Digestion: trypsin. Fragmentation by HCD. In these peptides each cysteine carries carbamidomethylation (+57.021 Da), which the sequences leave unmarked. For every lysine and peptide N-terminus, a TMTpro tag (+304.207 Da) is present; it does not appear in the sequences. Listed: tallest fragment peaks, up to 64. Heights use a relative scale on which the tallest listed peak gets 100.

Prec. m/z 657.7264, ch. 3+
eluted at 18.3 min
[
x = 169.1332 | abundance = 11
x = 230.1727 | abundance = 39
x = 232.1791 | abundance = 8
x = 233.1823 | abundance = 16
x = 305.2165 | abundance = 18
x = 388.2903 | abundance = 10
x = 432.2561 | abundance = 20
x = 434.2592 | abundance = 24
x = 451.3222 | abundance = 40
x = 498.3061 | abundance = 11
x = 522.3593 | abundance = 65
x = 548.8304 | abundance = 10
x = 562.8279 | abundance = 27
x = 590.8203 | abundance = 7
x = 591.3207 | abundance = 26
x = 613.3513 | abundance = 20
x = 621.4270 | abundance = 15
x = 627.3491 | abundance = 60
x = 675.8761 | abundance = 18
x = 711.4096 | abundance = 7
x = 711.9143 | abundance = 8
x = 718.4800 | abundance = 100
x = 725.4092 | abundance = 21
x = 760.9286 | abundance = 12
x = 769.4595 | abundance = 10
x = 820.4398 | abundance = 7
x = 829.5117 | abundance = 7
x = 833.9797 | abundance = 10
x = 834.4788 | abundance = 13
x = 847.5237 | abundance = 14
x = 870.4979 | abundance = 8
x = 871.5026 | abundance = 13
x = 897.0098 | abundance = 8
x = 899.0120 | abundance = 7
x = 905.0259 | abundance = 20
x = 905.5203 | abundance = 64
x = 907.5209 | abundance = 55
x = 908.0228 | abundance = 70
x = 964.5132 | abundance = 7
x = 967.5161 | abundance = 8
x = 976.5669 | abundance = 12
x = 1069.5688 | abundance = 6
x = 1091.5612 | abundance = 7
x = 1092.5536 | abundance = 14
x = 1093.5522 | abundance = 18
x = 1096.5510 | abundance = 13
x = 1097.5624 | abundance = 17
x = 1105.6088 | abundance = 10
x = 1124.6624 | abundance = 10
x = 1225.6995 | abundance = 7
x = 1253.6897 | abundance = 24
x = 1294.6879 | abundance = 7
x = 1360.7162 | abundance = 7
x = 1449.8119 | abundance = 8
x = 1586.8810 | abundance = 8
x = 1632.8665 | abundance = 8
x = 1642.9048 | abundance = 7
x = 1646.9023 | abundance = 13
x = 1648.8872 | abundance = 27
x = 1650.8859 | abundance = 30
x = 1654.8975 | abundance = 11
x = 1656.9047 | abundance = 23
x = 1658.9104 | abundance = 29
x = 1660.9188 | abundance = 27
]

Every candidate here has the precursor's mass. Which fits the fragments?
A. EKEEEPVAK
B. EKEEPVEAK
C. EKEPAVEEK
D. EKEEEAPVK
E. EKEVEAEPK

Option: A; peptide: EKEEEPVAK. Matched b and y ions stand at 17 for A, 13 for B, 7 for C, 13 for D and 7 for E.

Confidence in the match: 0.99
Fragment ions: 305.2165 [cleaved tag]; 434.2592 [b1]; 451.3222 [y1]; 498.3061 [b3(2+)]; 522.3593 [y2]; 562.8279 [b4(2+)]; 621.4270 [y3]; 627.3491 [b5(2+)]; 675.8761 [b6(2+)]; 718.4800 [y4]; 725.4092 [b7(2+)]; 760.9286 [b8(2+)]; 769.4595 [y8(2+)]; 820.4398 [int KEEE]; 829.5117 [y5-H2O]; 847.5237 [y5]; 976.5669 [y6]; 1105.6088 [y7]; 1225.6995 [a5]; 1253.6897 [b5]; 1449.8119 [b7]